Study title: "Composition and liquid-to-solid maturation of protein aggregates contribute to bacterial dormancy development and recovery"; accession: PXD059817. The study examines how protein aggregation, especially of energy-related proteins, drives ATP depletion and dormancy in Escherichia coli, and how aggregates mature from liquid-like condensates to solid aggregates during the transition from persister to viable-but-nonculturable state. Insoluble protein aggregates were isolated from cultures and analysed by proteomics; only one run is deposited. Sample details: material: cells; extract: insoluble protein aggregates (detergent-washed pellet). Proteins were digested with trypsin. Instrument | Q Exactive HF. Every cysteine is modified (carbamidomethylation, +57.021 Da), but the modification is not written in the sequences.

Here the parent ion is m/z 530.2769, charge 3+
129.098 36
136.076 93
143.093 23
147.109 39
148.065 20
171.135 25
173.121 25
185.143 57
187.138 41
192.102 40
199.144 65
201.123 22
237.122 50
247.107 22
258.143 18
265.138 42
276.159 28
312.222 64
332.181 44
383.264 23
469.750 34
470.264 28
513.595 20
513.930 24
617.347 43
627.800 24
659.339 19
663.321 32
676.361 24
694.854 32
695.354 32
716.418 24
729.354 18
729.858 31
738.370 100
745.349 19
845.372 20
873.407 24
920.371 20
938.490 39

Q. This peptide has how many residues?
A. Residues: 14.

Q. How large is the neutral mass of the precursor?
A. Applying (m/z − 1.00728) × 3 yields 1587.809 Da.

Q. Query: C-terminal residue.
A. Residue: lysine (K).

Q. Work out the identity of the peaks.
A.
276.16,y2 +EK
617.35,y5 +ELV
716.42,y6 +V
694.85,y12++
738.37,y13++ +S
201.12,b2 +LS
258.14,b3 +G
745.35,b7
873.41,b8 +Q
729.35,y13-H2O++
729.86,y13-NH3++
695.35,y12++ isotope

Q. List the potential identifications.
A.
1. LSGRSEDQVELVEK | 99%

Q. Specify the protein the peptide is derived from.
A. Aconitate hydratase A (acnA, P25516), residues 329 to 342.

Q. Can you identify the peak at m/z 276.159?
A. The ion y2 accounts for m/z 276.159: the last 2 residues (EK), charge 1+.

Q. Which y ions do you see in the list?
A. y2, y5, y6, y12 and y13.